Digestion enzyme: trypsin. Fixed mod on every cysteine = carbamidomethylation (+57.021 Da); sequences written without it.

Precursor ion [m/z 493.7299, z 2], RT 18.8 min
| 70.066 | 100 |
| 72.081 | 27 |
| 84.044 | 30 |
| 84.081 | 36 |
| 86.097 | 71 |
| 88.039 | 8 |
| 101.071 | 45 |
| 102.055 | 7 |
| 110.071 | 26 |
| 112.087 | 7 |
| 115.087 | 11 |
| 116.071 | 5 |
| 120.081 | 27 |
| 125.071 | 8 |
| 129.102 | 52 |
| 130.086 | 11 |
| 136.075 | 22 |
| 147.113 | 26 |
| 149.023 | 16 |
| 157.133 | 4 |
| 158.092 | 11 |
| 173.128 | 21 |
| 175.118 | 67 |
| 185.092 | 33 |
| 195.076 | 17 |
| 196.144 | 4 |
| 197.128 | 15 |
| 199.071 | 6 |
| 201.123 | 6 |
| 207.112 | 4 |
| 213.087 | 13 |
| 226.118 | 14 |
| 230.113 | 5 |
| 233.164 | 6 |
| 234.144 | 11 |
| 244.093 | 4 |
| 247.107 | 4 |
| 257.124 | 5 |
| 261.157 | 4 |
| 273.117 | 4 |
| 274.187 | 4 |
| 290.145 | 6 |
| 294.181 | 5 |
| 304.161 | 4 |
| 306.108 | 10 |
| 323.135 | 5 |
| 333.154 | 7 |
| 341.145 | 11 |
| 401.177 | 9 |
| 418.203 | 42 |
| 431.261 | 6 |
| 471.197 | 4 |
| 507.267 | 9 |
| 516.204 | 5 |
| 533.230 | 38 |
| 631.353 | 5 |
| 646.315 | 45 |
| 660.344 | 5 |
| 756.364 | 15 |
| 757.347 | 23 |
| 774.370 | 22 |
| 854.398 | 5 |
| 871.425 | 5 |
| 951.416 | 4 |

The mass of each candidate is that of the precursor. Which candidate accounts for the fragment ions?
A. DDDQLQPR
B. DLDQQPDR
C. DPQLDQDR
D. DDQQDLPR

C, namely DPQLDQDR. Totals of matched b and y ions: 2 for A, 3 for B, 9 for C and 2 for D.

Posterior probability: 99%
Fragment assignments: immonium P at 70.066, immonium L/I at 86.097, y(1) at 175.118, immonium Q at 101.071, y(5) at 646.315, y(3) at 418.203, y(4) at 533.230, a(2) at 185.092, immonium Q-NH3 at 84.044, y(6)-NH3 at 757.347, y(6) at 774.370, b(2)-H2O at 195.076, y(6)-H2O at 756.364, internal PQ at 226.118, b(2) at 213.087, y(1)-NH3 at 158.092, b(3) at 341.145, y(3)-NH3 at 401.177, a(1) at 88.039, immonium R-NH3 at 112.087, y(2) at 290.145, y(4)-NH3 at 516.204, y(7)-NH3 at 854.398, y(7) at 871.425, b(3)-H2O at 323.135, y(2)-NH3 at 273.117, internal DQ at 244.093